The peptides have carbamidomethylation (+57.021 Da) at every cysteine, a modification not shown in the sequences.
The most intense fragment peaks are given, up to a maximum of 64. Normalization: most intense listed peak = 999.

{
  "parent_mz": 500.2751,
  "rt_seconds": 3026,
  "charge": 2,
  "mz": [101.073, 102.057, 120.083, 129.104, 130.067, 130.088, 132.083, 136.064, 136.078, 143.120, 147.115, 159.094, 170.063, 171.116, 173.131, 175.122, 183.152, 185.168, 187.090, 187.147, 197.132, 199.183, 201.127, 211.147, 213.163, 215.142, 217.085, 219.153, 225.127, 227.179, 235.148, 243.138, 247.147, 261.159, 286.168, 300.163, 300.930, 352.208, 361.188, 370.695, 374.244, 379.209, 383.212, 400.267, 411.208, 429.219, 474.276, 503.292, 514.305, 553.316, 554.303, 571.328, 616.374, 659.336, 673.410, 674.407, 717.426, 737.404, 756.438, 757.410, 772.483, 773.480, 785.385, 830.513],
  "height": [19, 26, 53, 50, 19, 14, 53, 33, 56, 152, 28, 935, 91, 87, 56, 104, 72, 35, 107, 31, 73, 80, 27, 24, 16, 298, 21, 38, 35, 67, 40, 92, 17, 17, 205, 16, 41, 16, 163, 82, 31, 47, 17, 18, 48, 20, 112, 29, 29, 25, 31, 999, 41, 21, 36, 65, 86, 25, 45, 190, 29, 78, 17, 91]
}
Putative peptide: ELWPIGER (confidence 99%)
Mods: none
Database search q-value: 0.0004
Neutral mass: 998.536 Da
Peak identities: 571.328 y5; 159.094 immonium W; 215.142 a2; 286.168 y5²⁺; 757.410 y6; 361.188 y3; 143.120 int(IG-CO); 474.276 y4; 175.122 y1; 243.138 b2; 171.116 int(IG); 370.695 y6-NH3²⁺; 183.152 int(PI-CO); 411.208 b3-H2O; 379.209 y6²⁺; 225.127 b2-H2O; 554.303 y5-NH3; 102.057 a1; 553.316 y5-H2O; 211.147 int(PI); 429.219 b3

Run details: Sample details: material: bacterial cells; medium: meat simulation medium; time: exponential growth phase. Proteins were digested with trypsin. Data were collected with HCD fragmentation on Q Exactive HF-X.